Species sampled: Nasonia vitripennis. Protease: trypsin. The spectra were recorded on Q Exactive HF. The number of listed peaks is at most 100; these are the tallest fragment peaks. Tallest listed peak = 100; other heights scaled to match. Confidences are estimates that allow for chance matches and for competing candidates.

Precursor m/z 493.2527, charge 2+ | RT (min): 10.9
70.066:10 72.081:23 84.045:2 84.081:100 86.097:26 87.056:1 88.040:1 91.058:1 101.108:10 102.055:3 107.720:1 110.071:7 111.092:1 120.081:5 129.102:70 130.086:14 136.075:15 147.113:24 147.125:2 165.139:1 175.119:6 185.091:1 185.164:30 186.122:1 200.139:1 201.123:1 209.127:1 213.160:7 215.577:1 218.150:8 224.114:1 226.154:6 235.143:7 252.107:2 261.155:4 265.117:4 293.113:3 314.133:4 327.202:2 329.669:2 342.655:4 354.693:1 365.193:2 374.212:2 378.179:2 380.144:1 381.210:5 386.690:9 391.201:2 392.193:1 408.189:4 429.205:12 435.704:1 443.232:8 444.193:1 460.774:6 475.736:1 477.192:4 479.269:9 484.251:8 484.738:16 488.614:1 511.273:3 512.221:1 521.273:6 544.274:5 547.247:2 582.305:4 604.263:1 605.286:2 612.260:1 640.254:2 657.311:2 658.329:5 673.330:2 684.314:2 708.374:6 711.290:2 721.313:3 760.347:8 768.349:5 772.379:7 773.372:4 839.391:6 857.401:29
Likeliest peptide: KPSEYYAK
Conf.: 99%
Mods: none; Protein: RanBD1 domain-containing protein (100121592, A0A7M7G6J7); Position in protein: 151-158; Species: Nasonia vitripennis; Observed mass: 984.491 Da; Residues whose order the peaks leave open: S3-E4
Peak labels: y1 at 147.11 | y2 at 218.15 | y3 at 381.21 | y4 at 544.27 | y6 at 760.35 | y7 at 857.40 | y7^2 at 429.21 | b2 at 226.15 | b5 at 605.29 | b6 at 768.35 | b7 at 839.39 | y1-H2O at 129.10 | y1-NH3 at 130.09 | y2-H2O at 200.14 | y2-NH3 at 201.12 | b2-NH3 at 209.13 | a1 at 101.11 | prec-H2O^2 at 484.25 | prec-NH3^2 at 484.74 | internal-PSE at 314.13 | internal-SEY at 380.14 | immonium P at 70.07 | immonium E-H2O at 84.05 | immonium K-NH3 at 84.08 | immonium E at 102.06 | immonium Y at 136.08
Likely interfering peptide: VINHLM(ox)NK (2+), giving b2 at 213.16 | y2 at 261.16 | b3 at 327.20 | y3 at 408.19 | y4 at 521.27 | y5 at 658.33 | y6 at 772.38